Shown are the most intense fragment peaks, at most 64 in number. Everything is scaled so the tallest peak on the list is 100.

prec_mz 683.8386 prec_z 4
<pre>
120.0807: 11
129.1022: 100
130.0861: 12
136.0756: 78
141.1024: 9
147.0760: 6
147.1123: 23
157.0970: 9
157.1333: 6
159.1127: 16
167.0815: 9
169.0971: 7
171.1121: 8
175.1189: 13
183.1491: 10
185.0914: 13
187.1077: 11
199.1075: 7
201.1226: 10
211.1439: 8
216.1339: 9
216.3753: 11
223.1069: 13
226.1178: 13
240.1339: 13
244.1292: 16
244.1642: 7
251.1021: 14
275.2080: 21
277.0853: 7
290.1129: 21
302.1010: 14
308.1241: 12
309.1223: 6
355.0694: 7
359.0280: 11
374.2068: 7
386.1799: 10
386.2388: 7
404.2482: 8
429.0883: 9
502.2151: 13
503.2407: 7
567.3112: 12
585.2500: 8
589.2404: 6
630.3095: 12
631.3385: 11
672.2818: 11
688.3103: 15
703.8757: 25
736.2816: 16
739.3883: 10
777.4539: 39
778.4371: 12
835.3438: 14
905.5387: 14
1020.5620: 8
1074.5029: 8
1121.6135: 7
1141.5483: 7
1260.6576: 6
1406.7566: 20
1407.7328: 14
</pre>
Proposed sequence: VSKDEEM[+15.9949]LGSYAPSTTDKPIYEKK
Confidence: 0.99
Also possible: n/a
Chemical formula: C119H190N28O43S; Theoretical neutral mass: 2731.3262 Da; Precursor neutral mass: 2731.325 Da
Assigned peaks: y1-H2O at 129.1022, Y immonium at 136.0756, y6 at 777.4539, y12^2 at 703.8757, y1 at 147.1123, internal GSY-H2O at 290.1129, y2 at 275.2080, y12 at 1406.7566, a2 at 159.1127, internal KD at 244.1292, b6 at 688.3103, y7 at 905.5387, b7 at 835.3438, internal SY at 251.1021, internal KDEE at 502.2151, internal PS at 185.0914, internal SY-CO at 223.1069, internal GSY at 308.1241, y4 at 567.3112, y1-NH3 at 130.0861, internal PSTTDK at 630.3095, internal PIYEK at 631.3385, b2 at 187.1077, internal PI-CO at 183.1491, y13^2 at 739.3883, internal PS-CO at 157.0970, internal PS-H2O at 167.0815, internal SK at 216.1339, internal LG at 171.1121, y3 at 404.2482, internal PI at 211.1439, y8 at 1020.5620, b20-H2O^2 at 1074.5029, y9 at 1121.6135, internal PIY at 374.2068, internal EM[+15.9949] at 277.0853, y3-H2O at 386.2388, b2-H2O at 169.0971

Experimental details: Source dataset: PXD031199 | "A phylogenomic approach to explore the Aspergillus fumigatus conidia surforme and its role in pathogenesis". The digest was prepared with trypsin. Acquisition instrument: Q Exactive HF.